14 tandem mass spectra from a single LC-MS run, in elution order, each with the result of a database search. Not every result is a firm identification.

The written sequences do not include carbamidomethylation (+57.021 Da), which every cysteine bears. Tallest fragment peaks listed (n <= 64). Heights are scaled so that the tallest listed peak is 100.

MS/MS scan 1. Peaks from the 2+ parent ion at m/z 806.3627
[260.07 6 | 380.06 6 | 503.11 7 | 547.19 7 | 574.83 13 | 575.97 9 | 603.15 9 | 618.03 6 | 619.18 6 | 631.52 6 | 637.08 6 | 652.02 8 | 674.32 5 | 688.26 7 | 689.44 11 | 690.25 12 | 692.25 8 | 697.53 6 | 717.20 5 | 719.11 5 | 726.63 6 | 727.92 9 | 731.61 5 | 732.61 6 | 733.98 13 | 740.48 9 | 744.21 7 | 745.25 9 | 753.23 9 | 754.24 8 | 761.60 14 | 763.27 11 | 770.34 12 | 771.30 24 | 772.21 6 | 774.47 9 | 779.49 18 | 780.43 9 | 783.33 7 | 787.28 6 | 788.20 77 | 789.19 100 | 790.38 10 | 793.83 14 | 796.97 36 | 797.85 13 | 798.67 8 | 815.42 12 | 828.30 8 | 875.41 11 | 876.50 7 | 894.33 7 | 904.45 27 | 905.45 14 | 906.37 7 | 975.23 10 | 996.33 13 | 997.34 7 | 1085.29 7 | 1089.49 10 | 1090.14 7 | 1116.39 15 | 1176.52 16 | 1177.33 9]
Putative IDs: {"MTAMSNATDNANELK at M+1": "99%"}
Labelled peaks: 260.07 -> y2, 503.11 -> y4, 619.18 -> b6-NH3, 688.26 -> y6, 690.25 -> b7-NH3 or y13(2+), 740.48 -> y14(2+), 796.97 -> precursor-H2O(2+), 904.45 -> y8, 905.45 -> y8 iso1, 975.23 -> y9, 1089.49 -> y10, 1176.52 -> y11, 1177.33 -> y11 iso1

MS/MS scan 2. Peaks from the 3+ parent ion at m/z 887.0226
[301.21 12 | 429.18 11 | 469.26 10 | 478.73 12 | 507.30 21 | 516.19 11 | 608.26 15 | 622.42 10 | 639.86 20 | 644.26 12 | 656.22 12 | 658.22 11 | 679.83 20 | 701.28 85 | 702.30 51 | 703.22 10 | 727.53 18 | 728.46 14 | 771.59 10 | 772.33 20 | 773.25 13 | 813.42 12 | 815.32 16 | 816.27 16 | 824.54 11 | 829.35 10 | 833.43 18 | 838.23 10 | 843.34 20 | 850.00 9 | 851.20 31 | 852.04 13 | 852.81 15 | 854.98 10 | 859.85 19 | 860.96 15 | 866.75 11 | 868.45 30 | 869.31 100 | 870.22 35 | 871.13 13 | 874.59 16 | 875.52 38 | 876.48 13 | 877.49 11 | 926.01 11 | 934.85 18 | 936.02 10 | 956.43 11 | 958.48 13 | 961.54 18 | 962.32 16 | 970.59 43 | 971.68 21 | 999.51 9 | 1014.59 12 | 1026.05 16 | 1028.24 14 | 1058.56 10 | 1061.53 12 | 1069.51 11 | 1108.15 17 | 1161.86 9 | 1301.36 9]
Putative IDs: {"MYQGGAGGDM(+15.99)GGAMDDDGPSAGGASGAGPK at M+1": "65%", "MYQGGAGGDMGGAM(+15.99)DDDGPSAGGASGAGPK at M+1": "20%"}
Too few site-determining ions to place the modification firmly.
Labelled peaks, taking the likeliest candidate: 301.21 -> y3, 429.18 -> y5, 478.73 -> y12(2+), 507.30 -> y13(2+), 516.19 -> y6, 608.26 -> b6, 622.42 -> y15(2+), 644.26 -> y8, 679.83 -> y16(2+), 701.28 -> y9, 702.30 -> y9 iso1, 772.33 -> y10, 956.43 -> y12, 970.59 -> b21-H2O(2+), 1026.05 -> y24(2+), 1061.53 -> y25(2+)

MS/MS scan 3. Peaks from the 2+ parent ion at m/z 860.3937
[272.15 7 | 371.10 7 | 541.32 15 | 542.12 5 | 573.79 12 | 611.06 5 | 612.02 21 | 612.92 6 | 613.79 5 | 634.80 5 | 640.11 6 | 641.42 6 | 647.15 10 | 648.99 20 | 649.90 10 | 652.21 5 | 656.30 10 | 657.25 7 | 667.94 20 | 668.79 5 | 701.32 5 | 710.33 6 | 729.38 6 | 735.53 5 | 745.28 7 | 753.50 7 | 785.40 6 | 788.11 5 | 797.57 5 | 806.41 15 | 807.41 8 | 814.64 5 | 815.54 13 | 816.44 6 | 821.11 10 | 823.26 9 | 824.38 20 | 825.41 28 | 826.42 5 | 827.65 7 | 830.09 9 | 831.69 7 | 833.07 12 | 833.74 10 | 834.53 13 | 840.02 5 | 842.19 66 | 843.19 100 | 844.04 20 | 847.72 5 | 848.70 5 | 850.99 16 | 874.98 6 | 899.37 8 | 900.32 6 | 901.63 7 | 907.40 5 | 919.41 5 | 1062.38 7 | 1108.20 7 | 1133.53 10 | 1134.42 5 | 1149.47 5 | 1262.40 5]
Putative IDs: {"SPTGDEAYNEN(+0.98)GLVPR": "90%"}
Labelled peaks: 272.15 -> y2, 371.10 -> y3, 541.32 -> y5, 640.11 -> b7-H2O, 656.30 -> y6, 785.40 -> y7, 899.37 -> y8, 907.40 -> a9, 1062.38 -> y9, 1133.53 -> y10, 1134.42 -> y10 iso1

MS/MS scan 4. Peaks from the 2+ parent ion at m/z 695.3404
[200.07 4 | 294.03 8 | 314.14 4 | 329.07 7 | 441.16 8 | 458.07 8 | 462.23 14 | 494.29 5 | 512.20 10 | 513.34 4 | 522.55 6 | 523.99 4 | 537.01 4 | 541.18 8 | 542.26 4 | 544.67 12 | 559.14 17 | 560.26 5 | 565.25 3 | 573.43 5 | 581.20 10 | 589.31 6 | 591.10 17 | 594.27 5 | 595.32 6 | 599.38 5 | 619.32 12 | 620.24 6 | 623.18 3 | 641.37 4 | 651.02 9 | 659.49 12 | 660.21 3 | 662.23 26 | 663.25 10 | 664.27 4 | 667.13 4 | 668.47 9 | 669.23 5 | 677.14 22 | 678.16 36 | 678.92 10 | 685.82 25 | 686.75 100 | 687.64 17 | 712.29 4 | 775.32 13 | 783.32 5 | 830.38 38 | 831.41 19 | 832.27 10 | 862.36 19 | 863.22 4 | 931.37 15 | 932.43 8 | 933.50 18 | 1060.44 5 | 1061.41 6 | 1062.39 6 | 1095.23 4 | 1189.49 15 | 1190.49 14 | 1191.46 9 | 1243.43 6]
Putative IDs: {"AQEETPNPDLFK at M+1": "99%"}
Labelled peaks: 200.07 -> b2, 294.03 -> y2, 329.07 -> b3, 441.16 -> b4-NH3, 458.07 -> b4, 541.18 -> b5-H2O, 559.14 -> b5, 560.26 -> b5 iso1, 595.32 -> y10(2+), 619.32 -> y5, 620.24 -> y5 iso1, 659.49 -> y11(2+), 685.82 -> precursor-H2O(2+), 686.75 -> precursor-NH3(2+), 830.38 -> y7, 831.41 -> y7 iso1, 931.37 -> y8, 932.43 -> y8 iso1, 1060.44 -> y9, 1189.49 -> y10, 1190.49 -> y10 iso1

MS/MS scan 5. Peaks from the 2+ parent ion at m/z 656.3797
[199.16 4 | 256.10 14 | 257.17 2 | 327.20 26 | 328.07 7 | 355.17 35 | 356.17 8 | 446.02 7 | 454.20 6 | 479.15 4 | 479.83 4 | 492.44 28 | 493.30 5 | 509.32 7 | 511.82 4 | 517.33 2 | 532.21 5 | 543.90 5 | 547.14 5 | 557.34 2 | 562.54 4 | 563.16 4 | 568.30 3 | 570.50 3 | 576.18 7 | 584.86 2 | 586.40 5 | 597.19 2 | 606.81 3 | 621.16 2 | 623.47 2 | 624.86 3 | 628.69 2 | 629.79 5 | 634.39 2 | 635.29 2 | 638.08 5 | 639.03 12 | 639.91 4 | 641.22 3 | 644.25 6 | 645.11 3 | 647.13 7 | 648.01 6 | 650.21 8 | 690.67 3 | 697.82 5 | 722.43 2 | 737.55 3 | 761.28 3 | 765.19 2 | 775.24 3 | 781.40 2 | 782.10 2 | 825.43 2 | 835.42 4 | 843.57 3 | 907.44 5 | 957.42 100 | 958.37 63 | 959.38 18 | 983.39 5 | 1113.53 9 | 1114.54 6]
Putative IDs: {"VVGVPVTLN(+0.98)GDLK": "98%"}
Labelled peaks: 199.16 -> b2, 256.10 -> b3, 327.20 -> a4, 355.17 -> b4, 356.17 -> b4 iso1, 547.14 -> y5, 606.81 -> y12(2+), 634.39 -> b7-H2O, 761.28 -> y7, 957.42 -> y9, 958.37 -> y9 iso1, 1113.53 -> y11, 1114.54 -> y11 iso1

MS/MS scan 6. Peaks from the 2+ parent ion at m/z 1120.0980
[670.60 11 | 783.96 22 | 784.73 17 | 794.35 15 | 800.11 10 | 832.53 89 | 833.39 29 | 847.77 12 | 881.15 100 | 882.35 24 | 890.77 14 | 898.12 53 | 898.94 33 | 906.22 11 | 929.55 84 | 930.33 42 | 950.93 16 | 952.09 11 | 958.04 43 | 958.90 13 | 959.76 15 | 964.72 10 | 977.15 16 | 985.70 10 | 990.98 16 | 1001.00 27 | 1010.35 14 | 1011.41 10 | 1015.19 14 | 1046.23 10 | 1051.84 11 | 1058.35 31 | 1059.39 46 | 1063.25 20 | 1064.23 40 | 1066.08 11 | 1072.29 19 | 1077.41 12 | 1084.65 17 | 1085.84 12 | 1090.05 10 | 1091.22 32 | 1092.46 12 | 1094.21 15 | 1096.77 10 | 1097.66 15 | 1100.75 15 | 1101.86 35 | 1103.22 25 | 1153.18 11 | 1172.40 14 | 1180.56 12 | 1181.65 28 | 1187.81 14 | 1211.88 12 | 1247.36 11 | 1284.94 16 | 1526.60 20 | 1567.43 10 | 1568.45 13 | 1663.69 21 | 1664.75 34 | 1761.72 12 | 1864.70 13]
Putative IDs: {"IPIGPPPPPSGGLPGTLNSDQAR at M+1": "60%", "IPIGPPPPPSGGLPGTLN(+0.98)SDQAR": "25%"}
The 1 Da shift has two readings: isotope or deamidation.
Labelled peaks, taking the likeliest candidate: 783.96 -> y16(2+), 832.53 -> y17(2+), 881.15 -> y18(2+), 929.55 -> y19(2+), 958.04 -> y20(2+), 1058.35 -> y10, 1063.25 -> y22(2+), 1180.56 -> b13, 1663.69 -> y17

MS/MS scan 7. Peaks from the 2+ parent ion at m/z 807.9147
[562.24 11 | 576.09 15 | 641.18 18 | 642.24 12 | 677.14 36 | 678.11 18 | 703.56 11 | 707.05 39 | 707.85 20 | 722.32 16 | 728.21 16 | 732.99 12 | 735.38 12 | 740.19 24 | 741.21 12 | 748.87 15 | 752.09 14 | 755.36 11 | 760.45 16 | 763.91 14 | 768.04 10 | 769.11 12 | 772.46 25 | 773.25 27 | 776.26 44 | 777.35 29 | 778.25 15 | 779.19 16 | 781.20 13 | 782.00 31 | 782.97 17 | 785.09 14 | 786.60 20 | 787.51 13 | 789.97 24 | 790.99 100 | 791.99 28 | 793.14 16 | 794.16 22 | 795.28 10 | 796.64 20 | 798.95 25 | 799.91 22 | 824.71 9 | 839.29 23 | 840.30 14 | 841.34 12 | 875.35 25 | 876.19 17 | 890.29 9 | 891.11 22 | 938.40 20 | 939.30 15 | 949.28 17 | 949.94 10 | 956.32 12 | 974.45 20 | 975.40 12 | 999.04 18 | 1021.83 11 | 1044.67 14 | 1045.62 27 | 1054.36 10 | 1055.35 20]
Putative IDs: {"DSPLDVIVVN(+0.98)DSGGVK": "50%"}
Labelled peaks: 562.24 -> y6, 677.14 -> y7, 678.11 -> y7 iso1, 707.05 -> y14(2+), 722.32 -> b7-H2O, 740.19 -> b7, 741.21 -> b7 iso1, 776.26 -> y8, 798.95 -> precursor-H2O(2+), 839.29 -> b8, 840.30 -> b8 iso1, 875.35 -> y9, 876.19 -> y9 iso1, 938.40 -> b9, 939.30 -> b9 iso1

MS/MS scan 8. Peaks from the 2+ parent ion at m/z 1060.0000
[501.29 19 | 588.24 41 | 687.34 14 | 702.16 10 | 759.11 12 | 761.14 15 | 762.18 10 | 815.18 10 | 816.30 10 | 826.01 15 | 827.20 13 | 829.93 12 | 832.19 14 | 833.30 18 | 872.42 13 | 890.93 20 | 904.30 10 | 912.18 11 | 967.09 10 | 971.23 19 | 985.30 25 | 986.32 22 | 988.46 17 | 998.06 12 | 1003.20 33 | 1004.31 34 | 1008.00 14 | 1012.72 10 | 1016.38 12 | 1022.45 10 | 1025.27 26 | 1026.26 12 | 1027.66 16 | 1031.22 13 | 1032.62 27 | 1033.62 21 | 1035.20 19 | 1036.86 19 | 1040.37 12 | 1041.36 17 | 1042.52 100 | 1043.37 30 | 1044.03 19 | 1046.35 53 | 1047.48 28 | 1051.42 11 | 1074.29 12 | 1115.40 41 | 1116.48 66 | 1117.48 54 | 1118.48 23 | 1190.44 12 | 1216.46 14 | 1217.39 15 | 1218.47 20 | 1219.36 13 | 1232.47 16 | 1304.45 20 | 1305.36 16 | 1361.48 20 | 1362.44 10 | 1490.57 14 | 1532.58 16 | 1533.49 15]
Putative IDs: {"TLQDEDLSTPWADEIEQK at M+1": "45%", "TLQDEDLSTPWADEIEQ(+0.98)K": "15%", "KKEQNEENDELEVEQEK at M+1": "10%"}
Labelled peaks, taking the likeliest candidate: 702.16 -> b6, 761.14 -> y6, 815.18 -> b7, 832.19 -> y7, 1003.20 -> b9, 1115.40 -> y9, 1216.46 -> y10

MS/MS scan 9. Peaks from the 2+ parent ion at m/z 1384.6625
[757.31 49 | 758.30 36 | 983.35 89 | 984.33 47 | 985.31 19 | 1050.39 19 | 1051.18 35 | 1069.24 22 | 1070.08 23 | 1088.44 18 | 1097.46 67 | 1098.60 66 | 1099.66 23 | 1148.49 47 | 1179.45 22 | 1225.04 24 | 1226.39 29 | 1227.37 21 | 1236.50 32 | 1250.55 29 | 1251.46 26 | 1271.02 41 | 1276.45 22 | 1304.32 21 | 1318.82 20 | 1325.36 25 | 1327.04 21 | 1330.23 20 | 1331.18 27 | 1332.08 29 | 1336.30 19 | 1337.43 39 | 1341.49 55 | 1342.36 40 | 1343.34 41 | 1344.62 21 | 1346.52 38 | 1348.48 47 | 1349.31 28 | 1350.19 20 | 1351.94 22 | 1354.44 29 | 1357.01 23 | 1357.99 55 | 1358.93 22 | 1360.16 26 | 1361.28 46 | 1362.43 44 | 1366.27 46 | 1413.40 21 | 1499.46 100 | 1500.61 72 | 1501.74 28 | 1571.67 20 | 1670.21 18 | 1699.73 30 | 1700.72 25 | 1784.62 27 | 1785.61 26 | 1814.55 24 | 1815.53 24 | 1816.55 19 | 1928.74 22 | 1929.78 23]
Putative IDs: {"NLEDGTPIIDSISADENPEPVDAVEK at M+1": "55%", "NLEDGTPIIDSISADEN(+0.98)PEPVDAVEK": "35%"}
The 1 Da shift has two readings: isotope or deamidation.
Labelled peaks, taking the likeliest candidate: 757.31 -> y7, 983.35 -> y9, 984.33 -> y9 iso1, 1050.39 -> b10-H2O, 1097.46 -> y10, 1148.49 -> y22(2+), 1226.39 -> y11, 1227.37 -> y11 iso1, 1250.55 -> b12-H2O, 1271.02 -> y24(2+), 1327.04 -> y25(2+), 1341.49 -> y12, 1342.36 -> y12 iso1, 1499.46 -> y14, 1500.61 -> y14 iso1, 1699.73 -> y16, 1700.72 -> y16 iso1, 1784.62 -> b17, 1785.61 -> b17 iso1

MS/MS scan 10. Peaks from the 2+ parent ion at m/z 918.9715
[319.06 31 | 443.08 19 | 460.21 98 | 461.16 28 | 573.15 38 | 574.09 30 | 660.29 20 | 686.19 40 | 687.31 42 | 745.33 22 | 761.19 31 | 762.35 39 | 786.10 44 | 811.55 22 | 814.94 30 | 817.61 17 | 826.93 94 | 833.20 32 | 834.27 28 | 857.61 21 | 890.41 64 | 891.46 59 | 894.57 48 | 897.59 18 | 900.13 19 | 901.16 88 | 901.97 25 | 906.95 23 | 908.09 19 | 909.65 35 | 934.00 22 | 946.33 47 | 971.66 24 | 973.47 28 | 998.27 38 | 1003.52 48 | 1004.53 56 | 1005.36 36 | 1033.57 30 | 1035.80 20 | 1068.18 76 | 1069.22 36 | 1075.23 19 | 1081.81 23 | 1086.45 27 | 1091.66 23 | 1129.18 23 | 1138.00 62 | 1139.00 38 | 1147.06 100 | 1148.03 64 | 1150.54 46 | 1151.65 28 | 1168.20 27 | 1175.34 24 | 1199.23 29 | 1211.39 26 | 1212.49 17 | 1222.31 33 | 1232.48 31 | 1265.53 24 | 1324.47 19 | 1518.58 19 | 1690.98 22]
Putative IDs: {"AIEEGADFIETDILATK at M+1": "98%"}
Labelled peaks: 319.06 -> y3, 443.08 -> b4, 660.29 -> y6, 686.19 -> b7, 762.35 -> y14(2+), 833.20 -> b8, 890.41 -> y8, 909.65 -> precursor-H2O(2+), 946.33 -> b9, 1003.52 -> y9, 1150.54 -> y10, 1151.65 -> y10 iso1, 1265.53 -> y11

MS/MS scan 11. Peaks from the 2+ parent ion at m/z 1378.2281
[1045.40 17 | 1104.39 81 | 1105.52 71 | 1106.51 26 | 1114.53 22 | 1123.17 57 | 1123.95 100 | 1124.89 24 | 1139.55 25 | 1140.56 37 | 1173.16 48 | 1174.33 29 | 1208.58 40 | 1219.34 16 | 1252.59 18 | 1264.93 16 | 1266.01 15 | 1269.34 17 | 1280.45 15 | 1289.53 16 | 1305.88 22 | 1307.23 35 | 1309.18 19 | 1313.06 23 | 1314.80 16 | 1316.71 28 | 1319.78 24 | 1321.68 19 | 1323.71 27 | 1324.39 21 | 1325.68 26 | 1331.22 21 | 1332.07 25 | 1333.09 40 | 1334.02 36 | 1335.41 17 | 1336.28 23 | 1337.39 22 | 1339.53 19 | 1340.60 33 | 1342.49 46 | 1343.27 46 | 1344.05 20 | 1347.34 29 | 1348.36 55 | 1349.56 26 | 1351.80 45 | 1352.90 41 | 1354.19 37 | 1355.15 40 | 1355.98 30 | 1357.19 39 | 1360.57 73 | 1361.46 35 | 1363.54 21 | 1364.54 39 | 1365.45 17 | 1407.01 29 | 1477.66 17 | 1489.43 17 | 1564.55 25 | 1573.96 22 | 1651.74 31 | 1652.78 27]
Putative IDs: {"LIIAVPNDNLQSIGSDPSAATQFVQR at M+1": "20%", "LIIAVPNDNLQSIGSDPSAATQ(+0.98)FVQR": "20%", "LIIAVPNDNLQSIGSDPSAATQFVQ(+0.98)R": "15%"}
The 1 Da shift has two readings: isotope or deamidation.
Labelled peaks, taking the likeliest candidate: 1104.39 -> y10, 1105.52 -> y10 iso1, 1123.17 -> y21(2+), 1264.93 -> y24(2+), 1363.54 -> y13

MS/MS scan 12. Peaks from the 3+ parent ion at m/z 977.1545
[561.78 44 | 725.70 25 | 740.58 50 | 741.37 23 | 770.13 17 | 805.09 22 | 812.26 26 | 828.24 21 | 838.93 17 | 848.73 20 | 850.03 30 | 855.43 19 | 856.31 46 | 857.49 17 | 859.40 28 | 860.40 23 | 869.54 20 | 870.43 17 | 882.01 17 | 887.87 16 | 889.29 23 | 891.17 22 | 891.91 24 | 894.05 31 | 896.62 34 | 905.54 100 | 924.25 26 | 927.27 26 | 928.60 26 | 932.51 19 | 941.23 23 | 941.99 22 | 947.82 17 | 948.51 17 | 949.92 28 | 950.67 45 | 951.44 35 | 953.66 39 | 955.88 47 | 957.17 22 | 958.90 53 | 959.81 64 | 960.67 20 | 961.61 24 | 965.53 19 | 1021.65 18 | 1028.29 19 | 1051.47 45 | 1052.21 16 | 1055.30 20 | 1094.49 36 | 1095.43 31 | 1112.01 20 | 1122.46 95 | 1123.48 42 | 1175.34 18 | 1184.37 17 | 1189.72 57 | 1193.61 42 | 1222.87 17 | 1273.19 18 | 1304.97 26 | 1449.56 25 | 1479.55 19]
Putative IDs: {"IANKFEFGEANVEPLIQTCMTTLSSK at M+1": "20%", "IANKFEFGEAN(+0.98)VEPLIQTCMTTLSSK": "5%"}
The 1 Da shift has two readings: isotope or deamidation.
Labelled peaks, taking the likeliest candidate: 725.70 -> b13(2+), 740.58 -> y13(2+), 805.09 -> y14(2+), 927.27 -> y8, 1028.29 -> y9, 1304.97 -> b23(2+), 1449.56 -> b13

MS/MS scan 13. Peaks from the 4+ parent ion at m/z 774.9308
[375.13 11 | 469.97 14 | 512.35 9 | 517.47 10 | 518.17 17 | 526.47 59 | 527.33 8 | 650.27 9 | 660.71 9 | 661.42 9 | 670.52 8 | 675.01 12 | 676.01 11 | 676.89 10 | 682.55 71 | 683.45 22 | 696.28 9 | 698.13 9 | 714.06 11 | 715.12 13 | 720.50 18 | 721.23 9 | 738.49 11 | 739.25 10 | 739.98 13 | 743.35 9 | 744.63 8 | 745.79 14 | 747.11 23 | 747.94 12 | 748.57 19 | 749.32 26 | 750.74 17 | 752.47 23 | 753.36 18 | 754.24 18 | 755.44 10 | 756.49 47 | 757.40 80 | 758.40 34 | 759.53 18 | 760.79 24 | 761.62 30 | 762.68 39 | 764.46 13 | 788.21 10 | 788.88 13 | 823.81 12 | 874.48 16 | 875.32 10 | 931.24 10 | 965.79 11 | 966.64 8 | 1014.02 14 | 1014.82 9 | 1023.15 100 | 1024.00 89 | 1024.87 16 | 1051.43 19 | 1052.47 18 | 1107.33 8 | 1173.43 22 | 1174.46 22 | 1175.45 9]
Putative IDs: {"GNRPSLSLLLPSLTAYNVGQLLAIYEHR at M+1": "85%"}
Labelled peaks: 469.97 -> b9(2+), 512.35 -> b5, 526.47 -> b10(2+), 675.01 -> b13(2+), 682.55 -> y18(3+), 874.48 -> y15(2+), 931.24 -> y16(2+), 1023.15 -> y18(2+)

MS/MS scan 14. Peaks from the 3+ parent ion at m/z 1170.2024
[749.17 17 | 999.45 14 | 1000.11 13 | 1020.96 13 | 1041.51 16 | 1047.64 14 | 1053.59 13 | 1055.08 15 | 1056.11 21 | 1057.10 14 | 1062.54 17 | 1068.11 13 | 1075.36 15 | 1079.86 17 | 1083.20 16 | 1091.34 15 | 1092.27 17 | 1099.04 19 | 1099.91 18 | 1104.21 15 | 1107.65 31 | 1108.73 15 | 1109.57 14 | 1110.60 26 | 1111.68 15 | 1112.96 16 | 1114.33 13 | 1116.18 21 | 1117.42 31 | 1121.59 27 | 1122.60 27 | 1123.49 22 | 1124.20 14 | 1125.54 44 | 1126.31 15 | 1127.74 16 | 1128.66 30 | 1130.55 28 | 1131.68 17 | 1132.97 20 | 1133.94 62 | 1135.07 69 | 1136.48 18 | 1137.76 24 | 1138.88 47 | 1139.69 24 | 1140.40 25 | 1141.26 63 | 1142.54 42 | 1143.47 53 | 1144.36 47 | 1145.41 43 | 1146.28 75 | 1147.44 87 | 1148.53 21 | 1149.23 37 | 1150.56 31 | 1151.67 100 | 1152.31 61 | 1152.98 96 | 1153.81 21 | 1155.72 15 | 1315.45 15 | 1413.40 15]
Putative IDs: {"ASGYGIESGYLNSVEEDLLIMCQVESEDAAEK at M+2": "60%"}
Labelled peaks: 749.17 -> y7, 999.45 -> b19(2+), 1055.08 -> y18(2+), 1056.11 -> b20(2+), 1121.59 -> b21(2+), 1315.45 -> b24(2+)

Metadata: Untargeted LC-MS runs of samples labelled Opuntia (prickly pear cactus), in two groups coded E and EndoR that were acquired on different occasions. The peptides come from proteins digested with trypsin. These are CID spectra. Low-resolution MS/MS; allow 0.5 m/z on fragment masses.